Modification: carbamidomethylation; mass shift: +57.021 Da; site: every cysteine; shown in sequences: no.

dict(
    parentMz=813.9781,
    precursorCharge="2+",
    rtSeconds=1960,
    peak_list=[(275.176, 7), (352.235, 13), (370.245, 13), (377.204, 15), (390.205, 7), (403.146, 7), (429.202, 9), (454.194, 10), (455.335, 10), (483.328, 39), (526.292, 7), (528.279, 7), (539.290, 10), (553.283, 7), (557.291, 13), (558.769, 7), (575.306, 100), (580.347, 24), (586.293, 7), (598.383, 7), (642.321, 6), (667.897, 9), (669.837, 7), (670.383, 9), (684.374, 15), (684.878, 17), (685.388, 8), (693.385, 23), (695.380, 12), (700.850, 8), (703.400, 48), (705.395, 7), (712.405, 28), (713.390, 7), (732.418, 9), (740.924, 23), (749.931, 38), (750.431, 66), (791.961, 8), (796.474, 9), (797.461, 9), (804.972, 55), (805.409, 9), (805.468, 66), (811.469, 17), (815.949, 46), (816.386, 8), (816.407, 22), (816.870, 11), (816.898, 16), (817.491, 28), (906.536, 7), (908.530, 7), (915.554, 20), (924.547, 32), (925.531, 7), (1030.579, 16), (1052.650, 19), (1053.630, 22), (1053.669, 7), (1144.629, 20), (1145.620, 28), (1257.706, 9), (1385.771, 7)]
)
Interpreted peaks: [(377.204, "y3 +TEK"), (575.306, "y5 +PT"), (703.400, "y6 +K"), (915.554, "y8 +VI"), (1030.579, "y9 +D"), (1144.629, "y10 +N"), (1257.706, "y11 +L"), (1385.771, "y12 +Q"), (693.385, "y12^2+"), (749.931, "y13^2+ +L"), (370.245, "b3 +KLQ"), (483.328, "b4 +L"), (712.405, "b6 +ND"), (811.469, "b7 +V"), (924.547, "b8 +I"), (1052.650, "b9 +K"), (740.924, "b13^2+"), (557.291, "y5-H2O"), (685.388, "y6-H2O"), (684.374, "y12-H2O^2+"), (684.878, "y12-NH3^2+"), (352.235, "b3-H2O"), (580.347, "b5-NH3"), (695.380, "b6-NH3"), (906.536, "b8-H2O"), (667.897, "b12-NH3^2+"), (732.418, "b13-NH3^2+"), (455.335, "a4"), (804.972, "p-H2O^2+"), (805.468, "p-NH3^2+"), (429.202, "int PTTE"), (750.431, "y13^2+ 13C")]
Possible sequences:
  KLQLNDVIKPTTEK (99%)
Calculated monoisotopic mass: 1625.9352 Da
Precursor mass error: +3.9 ppm
Explained intensity: 69%
Bond coverage: 11 of 13
Measured neutral mass: 1625.942 Da
Order taken from the database: P10-T11, T12-E13

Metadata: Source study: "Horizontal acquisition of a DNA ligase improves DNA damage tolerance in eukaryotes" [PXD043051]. The sample comes from Adineta vaga. Conditions of this sample: material: whole animal soluble protein extract. Digested with trypsin. Data acquired on timsTOF Pro.